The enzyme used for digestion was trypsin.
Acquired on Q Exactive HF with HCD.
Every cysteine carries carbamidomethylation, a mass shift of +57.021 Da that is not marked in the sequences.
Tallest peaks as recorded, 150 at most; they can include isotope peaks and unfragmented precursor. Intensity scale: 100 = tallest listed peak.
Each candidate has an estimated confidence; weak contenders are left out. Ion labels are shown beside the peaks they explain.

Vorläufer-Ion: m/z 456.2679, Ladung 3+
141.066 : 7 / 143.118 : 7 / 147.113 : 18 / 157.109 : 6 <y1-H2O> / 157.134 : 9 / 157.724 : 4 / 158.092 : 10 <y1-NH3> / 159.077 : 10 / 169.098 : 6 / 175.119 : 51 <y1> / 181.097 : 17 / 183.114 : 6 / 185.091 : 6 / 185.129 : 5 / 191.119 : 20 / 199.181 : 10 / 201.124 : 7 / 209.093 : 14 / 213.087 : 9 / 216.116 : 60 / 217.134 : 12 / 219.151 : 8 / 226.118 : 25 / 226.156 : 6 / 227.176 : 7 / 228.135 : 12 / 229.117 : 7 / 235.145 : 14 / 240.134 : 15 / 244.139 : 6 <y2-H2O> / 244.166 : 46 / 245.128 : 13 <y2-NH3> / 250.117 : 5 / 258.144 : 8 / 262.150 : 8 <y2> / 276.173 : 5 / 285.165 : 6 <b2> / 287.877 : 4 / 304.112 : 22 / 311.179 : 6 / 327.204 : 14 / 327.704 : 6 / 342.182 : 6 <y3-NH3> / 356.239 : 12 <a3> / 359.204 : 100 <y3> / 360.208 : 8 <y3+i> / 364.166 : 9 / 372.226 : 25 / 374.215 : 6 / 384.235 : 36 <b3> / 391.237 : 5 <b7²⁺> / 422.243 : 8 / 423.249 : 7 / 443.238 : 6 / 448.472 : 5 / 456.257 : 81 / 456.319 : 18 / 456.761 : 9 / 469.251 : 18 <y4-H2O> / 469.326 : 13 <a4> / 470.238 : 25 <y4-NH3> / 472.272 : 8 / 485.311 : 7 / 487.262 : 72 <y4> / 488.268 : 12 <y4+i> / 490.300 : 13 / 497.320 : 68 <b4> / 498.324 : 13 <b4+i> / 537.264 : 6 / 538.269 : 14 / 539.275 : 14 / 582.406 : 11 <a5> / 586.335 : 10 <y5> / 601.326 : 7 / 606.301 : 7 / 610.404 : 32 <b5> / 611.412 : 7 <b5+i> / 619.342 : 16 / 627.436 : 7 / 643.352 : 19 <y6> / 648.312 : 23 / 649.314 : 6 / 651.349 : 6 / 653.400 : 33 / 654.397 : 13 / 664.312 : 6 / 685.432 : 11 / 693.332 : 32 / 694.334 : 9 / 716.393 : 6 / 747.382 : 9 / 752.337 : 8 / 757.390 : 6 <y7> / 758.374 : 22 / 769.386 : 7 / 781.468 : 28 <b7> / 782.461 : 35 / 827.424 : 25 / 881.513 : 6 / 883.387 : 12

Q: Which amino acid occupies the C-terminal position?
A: Arginine, R.

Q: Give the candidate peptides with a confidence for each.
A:
1) RQVLLNGVQPSR, probability 0.99

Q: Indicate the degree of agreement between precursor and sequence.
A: The calculated m/z comes out at 456.2686, for an error of -1.6 ppm.

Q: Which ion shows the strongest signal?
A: The peak at m/z 359.204 is y3: the last 3 residues (PSR), charge 1+.

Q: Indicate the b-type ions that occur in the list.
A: b2, b3, b4, b5 and b7.